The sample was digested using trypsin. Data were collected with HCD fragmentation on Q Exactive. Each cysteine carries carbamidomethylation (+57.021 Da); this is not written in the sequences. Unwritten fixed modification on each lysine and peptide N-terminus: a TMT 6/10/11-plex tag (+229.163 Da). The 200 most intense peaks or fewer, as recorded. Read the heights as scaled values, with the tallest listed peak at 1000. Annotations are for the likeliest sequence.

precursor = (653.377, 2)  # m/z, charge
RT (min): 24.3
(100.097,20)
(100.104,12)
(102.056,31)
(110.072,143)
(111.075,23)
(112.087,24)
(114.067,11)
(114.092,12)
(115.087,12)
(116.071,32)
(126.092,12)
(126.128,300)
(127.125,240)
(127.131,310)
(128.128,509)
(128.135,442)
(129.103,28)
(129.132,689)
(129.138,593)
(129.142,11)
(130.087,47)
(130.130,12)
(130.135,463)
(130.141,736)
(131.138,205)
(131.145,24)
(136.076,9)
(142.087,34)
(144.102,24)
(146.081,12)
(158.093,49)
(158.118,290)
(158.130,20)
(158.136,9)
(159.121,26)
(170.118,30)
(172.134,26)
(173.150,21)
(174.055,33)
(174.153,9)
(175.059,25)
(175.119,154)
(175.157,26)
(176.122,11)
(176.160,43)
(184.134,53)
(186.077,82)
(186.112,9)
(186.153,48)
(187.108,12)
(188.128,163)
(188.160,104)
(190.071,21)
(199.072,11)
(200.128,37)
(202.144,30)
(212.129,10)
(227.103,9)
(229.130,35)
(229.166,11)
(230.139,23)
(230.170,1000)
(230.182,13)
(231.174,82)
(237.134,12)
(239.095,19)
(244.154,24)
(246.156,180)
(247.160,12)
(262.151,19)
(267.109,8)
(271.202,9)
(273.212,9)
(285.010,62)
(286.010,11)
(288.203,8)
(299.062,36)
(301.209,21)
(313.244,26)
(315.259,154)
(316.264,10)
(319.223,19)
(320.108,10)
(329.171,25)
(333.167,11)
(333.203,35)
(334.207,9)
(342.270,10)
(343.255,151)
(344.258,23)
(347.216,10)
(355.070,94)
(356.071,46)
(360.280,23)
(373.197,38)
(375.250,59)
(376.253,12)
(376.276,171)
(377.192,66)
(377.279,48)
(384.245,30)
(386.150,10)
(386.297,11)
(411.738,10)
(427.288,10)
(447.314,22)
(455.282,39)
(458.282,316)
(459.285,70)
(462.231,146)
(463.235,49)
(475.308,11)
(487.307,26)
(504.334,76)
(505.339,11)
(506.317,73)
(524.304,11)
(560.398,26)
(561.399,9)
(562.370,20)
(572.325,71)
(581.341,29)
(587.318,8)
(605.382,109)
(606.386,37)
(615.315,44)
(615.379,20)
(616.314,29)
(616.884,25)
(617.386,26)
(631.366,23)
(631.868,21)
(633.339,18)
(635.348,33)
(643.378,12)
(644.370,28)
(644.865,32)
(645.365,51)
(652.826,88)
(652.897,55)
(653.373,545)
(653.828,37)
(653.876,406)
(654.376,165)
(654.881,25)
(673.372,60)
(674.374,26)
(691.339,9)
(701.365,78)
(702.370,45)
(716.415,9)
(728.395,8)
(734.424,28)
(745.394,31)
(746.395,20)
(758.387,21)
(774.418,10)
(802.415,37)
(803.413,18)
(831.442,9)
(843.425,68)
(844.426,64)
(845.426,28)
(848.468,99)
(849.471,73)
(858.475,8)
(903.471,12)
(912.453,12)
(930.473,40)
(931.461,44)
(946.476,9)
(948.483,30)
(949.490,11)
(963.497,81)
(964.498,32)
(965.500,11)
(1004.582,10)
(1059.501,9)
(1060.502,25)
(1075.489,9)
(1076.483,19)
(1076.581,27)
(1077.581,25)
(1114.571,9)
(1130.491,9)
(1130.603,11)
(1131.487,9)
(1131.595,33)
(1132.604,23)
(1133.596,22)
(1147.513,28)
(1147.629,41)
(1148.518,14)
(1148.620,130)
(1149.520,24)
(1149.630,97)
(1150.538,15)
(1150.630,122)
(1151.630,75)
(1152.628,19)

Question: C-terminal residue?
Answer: Lysine, symbol K.

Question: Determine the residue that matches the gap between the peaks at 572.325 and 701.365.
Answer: Difference 129.040, in line with glutamate (E) (residue mass 129.043).

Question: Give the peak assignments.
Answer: [(376.276, "y1"), (504.334, "y2"), (605.382, "y3"), (734.424, "y4"), (848.468, "y5"), (963.497, "y6"), (343.255, "b1"), (458.282, "b2"), (572.325, "b3"), (701.365, "b4"), (802.415, "b5"), (930.473, "b6"), (487.307, "y2-NH3"), (716.415, "y4-H2O"), (831.442, "y5-NH3"), (946.476, "y6-NH3"), (315.259, "a1"), (673.372, "a4"), (774.418, "a5"), (644.370, "parent-H2O++"), (644.865, "parent-NH3++"), (653.373, "parent++"), (102.056, "imm E"), (230.170, "tag ion"), (126.128, "reporter ion"), (127.125, "reporter ion"), (127.131, "reporter ion"), (128.128, "reporter ion"), (128.135, "reporter ion"), (129.132, "reporter ion"), (129.138, "reporter ion"), (129.142, "reporter ion"), (130.130, "reporter ion"), (130.135, "reporter ion"), (130.141, "reporter ion"), (131.138, "reporter ion"), (131.145, "reporter ion"), (231.174, "tag ion isotope"), (316.264, "a1 isotope"), (344.258, "b1 isotope"), (377.279, "y1 isotope"), (459.285, "b2 isotope"), (505.339, "y2 isotope"), (606.386, "y3 isotope"), (645.365, "parent-NH3++ isotope"), (653.876, "parent++ isotope"), (654.376, "parent++ 2nd isotope"), (654.881, "parent++ 3rd isotope"), (674.374, "a4 isotope"), (702.370, "b4 isotope"), (803.413, "b5 isotope"), (849.471, "y5 isotope"), (964.498, "y6 isotope"), (965.500, "y6 2nd isotope")]

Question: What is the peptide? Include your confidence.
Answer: IDNETQK
Posterior probability: 0.99

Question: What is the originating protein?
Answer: Protein PML (Pml, Q60953), residues 627 to 633.

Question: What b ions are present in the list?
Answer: b1, b2, b3, b4, b5 and b6.

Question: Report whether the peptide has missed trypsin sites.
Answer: The peptide contains none.